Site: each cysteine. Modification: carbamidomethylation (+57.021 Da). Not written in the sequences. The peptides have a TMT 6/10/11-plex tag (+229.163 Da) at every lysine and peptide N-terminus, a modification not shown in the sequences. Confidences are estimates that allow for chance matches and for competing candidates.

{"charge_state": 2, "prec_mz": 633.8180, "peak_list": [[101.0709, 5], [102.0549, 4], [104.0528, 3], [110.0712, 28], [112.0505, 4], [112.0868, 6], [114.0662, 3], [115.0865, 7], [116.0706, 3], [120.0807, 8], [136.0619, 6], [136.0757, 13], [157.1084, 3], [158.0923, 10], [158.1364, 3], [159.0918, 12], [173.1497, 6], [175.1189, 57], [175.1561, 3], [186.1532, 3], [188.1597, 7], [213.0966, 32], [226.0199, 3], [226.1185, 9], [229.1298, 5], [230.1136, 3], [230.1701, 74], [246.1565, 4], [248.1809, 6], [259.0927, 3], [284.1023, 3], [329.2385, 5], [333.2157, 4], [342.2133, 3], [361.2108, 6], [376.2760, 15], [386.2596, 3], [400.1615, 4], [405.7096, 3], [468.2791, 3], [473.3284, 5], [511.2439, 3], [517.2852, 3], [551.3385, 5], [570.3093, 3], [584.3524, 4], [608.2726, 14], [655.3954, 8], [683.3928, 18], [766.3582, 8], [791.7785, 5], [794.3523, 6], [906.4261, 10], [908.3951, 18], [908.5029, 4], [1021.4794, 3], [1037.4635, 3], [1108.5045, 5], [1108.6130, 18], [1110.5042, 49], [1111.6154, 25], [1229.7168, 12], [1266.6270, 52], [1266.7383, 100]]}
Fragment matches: imm(M) at 104.0528, imm(R-NH3) at 112.0868, y1-H2O at 157.1084, y1-NH3 at 158.0923, imm(W) at 159.0918, y1 at 175.1189, y2-NH3 at 229.1298, tag ion at 230.1701, y2 at 246.1565, a1 at 333.2157, y3-NH3 at 342.2133, b1 at 361.2108, b3 at 608.2726, a4 at 766.3582, b4 at 794.3523, y7 at 906.4261, b5 at 908.3951, b6 at 1021.4794, precursor at 1266.6270
Candidates, best first:
#1 MSCWNLAR (99%)
Formula: C51[13C]4H88N15[15N]O14S2; Calculated mass: 1265.6212 Da; Intensity explained: 39%

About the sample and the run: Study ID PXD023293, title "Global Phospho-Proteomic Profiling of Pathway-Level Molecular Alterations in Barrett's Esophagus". Sample from Homo sapiens. Conditions of this sample: material: esophageal biopsy; multiplexed: Barrett's esophagus, paired adjacent normal and non-Barrett's control biopsies. The digest was prepared with trypsin. MS instrument: Q Exactive HF-X. Where isotope peaks gave a fragment's charge, it was converted to its singly charged m/z.